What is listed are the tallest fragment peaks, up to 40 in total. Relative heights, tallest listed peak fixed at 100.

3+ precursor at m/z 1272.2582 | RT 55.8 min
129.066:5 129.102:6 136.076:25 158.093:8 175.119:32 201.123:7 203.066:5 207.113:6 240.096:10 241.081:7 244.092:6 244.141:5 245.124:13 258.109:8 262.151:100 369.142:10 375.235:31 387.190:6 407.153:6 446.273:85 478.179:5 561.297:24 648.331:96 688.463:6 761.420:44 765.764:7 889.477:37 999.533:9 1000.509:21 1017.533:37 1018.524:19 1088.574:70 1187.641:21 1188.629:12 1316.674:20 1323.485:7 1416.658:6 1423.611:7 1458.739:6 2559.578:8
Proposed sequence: AYQDMDIDKVDELM(+15.99)TDITEQQEVAQQISDAISR (confidence 85%); alternatively AYQDM(+15.99)DIDKVDELMTDITEQQEVAQQISDAISR (confidence 5%)
Modifications: oxidation on M14
Source protein: Charged multivesicular body protein 4a (CHMP4A, Q9BY43)
Protein's organism: Homo sapiens
Neutral mass: 3813.753 Da
Residues whose order the peaks leave open: A1-E12, L13-Q21
Peak assignments (top candidate): 136.076 is immonium Y | 158.093 is y1-NH3 | 175.119 is y1 | 201.123 is internal IS | 203.066 is internal SD | 207.113 is a2 | 240.096 is internal EQ-H2O | 244.092 is internal QD | 244.141 is y2-H2O | 245.124 is y2-NH3 | 258.109 is internal EQ | 262.151 is y2 | 375.235 is y3 | 387.190 is internal ISDA | 446.273 is y4 | 561.297 is y5 | 648.331 is y6 | 761.420 is y7 | 889.477 is y8 | 999.533 is y9-H2O | 1000.509 is y9-NH3 | 1017.533 is y9 | 1088.574 is y10 | 1187.641 is y11 | 1316.674 is y12 | 1423.611 is b12

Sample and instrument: Taxonomy: Homo sapiens. Protease used: trypsin. How were the ions fragmented? By HCD.